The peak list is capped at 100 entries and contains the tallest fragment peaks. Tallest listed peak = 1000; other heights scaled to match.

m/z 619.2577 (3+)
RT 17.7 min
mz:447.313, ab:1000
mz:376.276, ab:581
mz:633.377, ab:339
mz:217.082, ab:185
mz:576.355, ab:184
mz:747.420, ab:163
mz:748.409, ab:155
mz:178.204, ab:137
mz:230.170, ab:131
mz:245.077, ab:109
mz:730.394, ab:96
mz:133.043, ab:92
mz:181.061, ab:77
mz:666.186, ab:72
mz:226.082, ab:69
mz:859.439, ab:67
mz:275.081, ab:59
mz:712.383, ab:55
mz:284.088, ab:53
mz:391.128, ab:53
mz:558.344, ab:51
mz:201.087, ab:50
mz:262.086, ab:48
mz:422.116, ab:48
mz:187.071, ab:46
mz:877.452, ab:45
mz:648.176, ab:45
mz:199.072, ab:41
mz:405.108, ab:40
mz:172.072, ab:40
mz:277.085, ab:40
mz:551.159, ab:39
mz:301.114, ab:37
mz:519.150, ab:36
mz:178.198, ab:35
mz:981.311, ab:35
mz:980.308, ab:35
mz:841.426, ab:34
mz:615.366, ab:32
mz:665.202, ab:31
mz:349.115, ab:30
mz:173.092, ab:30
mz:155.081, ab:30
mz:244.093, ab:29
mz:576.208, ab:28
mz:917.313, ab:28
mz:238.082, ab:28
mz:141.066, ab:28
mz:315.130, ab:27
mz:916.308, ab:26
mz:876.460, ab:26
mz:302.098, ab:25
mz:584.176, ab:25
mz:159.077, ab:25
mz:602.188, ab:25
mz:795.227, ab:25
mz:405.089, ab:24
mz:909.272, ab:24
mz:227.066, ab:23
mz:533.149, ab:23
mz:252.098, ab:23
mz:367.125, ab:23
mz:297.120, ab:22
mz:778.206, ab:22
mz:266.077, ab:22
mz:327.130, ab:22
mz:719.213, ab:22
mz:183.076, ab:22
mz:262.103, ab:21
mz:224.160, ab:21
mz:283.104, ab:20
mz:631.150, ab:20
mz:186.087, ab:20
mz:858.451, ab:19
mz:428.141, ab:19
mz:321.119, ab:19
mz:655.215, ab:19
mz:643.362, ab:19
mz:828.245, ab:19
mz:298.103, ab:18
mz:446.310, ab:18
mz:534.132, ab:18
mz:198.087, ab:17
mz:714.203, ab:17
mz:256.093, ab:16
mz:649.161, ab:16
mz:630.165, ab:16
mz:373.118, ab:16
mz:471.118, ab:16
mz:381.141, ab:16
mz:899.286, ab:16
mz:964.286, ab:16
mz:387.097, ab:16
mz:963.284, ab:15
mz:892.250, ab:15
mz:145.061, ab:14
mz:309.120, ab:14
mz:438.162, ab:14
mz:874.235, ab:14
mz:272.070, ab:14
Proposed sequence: DEC(cam)NM(ox)ENAENGEAK(tmt), 0.99
Theoretical neutral mass: 1854.7563 Da | Backbone bonds with an ion: 12 of 13 | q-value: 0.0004 | Protein's organism: Mus musculus | Precursor neutral mass: 1854.751 Da | Order not fixed by the main ion series: D1-E2
Marked peaks:
ion	m/z
y1	376.276
y2	447.313
y2^2+	224.160
y3	576.355
y4	633.377
y5	747.420
y6	876.460
b2	245.077
b3	405.108
b4	519.150
b5	666.186
b6	795.227
b7	909.272
b8	980.308
y3-H2O	558.344
y4-H2O	615.366
y5-NH3	730.394
y6-H2O	858.451
y6-NH3	859.439
b2-H2O	227.066
b3-H2O	387.097
b5-CH4SO	602.188
b5-H2O	648.176
b5-NH3	649.161
b6-NH3	778.206
b7-NH3	892.250
b8-CH4SO	916.308
b8-NH3	963.284
a2	217.082
GE-CO internal	159.077
NG internal	172.072
AE-CO internal	173.092
AE-H2O internal	183.076
NA internal	186.087
GE internal	187.071
AE internal	201.087
EN-H2O internal	226.082
EN internal	244.093
NM(ox) internal	262.086
C(cam)N internal	275.081
M(ox)E internal	277.085
ENG-H2O internal	283.104
ENA-H2O internal	297.120
ENG internal	301.114
ENA internal	315.130
NM(ox)E-H2O internal	373.118
NM(ox)E internal	391.128
C(cam)NM(ox) internal	422.116
EC(cam)NM(ox) internal	551.159
Imm-C(cam)	133.043
intact tag	230.170
b8-CH4SO M+1	917.313
b8-NH3 M+1	964.286
b8 M+1	981.311

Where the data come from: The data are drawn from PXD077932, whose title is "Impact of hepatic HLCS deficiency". The specimen is from Mus musculus. Conditions of this sample: run type: fraction series; material: liver; genotype: Hlcs floxed; time: 24 h fasted; tmt mix: eGFP-injected control and iCre-injected Hlcs liver knockout; fraction: 13. Enzymatic digestion was performed using trypsin. Note that the data were acquired on Orbitrap Fusion Lumos with HCD fragmentation.